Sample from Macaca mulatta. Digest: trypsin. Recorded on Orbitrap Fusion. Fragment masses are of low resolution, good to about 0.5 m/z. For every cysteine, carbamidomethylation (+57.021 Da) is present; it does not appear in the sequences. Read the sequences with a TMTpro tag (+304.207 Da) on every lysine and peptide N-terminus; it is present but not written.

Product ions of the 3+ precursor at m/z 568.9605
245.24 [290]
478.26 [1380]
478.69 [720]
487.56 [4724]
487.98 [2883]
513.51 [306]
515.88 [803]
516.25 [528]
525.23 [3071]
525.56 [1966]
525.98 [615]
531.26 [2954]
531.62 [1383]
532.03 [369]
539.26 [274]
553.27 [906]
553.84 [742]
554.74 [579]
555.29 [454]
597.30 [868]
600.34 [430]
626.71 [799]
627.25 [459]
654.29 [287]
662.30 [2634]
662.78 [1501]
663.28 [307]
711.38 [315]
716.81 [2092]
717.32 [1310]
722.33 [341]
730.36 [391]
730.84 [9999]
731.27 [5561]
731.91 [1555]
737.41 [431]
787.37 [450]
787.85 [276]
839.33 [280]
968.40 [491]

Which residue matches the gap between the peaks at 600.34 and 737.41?
The residue matching the gap of 137.07 is histidine (H), residue mass 137.06.

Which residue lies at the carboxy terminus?
L/I, leucine or isoleucine.

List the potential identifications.
YEGGQEHFAHLL
Estimated confidence: 0.99

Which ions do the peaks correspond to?
245.24 [y2], 487.56 [b10^3+], 525.23 [b11^3+], 553.27 [b7^2+], 597.30 [b2], 600.34 [y5], 626.71 [b8^2+], 654.29 [b3], 662.30 [b9^2+], 711.38 [b4], 730.84 [b10^2+], 737.41 [y6], 787.37 [b11^2+], 839.33 [b5], 968.40 [b6]

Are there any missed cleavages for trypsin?
Zero.

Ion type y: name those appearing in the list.
y2, y5 and y6.